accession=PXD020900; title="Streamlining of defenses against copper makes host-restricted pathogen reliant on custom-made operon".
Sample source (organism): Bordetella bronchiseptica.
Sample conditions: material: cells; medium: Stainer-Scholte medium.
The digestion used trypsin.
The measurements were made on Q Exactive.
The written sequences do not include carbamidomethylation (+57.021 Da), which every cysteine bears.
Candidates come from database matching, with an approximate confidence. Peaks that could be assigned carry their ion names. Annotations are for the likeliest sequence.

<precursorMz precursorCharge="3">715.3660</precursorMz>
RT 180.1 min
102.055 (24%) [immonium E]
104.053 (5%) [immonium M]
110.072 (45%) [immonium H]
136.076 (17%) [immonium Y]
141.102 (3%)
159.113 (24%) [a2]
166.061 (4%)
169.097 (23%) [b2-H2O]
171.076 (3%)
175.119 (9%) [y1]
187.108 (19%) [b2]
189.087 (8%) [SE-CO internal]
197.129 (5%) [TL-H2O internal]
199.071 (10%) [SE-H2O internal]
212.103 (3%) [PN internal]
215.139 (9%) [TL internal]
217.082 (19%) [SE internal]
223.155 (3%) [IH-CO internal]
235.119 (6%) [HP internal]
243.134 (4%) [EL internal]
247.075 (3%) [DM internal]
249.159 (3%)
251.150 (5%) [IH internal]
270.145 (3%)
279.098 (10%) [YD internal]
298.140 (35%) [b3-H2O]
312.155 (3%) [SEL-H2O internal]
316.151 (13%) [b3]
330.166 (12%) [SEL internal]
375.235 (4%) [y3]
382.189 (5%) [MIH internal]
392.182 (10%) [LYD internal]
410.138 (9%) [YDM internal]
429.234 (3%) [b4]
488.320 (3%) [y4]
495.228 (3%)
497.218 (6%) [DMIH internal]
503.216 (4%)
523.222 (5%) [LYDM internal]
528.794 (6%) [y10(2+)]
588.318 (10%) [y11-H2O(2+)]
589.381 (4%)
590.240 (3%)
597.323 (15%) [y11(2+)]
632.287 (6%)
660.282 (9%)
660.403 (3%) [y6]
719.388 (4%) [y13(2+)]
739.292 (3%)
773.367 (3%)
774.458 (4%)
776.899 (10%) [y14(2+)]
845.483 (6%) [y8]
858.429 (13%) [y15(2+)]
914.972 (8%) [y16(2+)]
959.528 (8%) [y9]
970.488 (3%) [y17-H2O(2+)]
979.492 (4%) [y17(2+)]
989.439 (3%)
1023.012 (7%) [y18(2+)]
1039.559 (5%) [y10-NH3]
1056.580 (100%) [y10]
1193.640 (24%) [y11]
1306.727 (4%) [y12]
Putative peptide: VSELYDMIHPNANATLTVR (confident, 99%)
Mods: none | Formula: C93H150N26O30S | Error: +1.4 ppm | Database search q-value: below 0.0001 | From protein: Redoxin (L490_3308, A0ABR4RAP8) | Position in protein: 105-123 | Taxon: Bordetella bronchiseptica | Precursor neutral mass: 2143.076 Da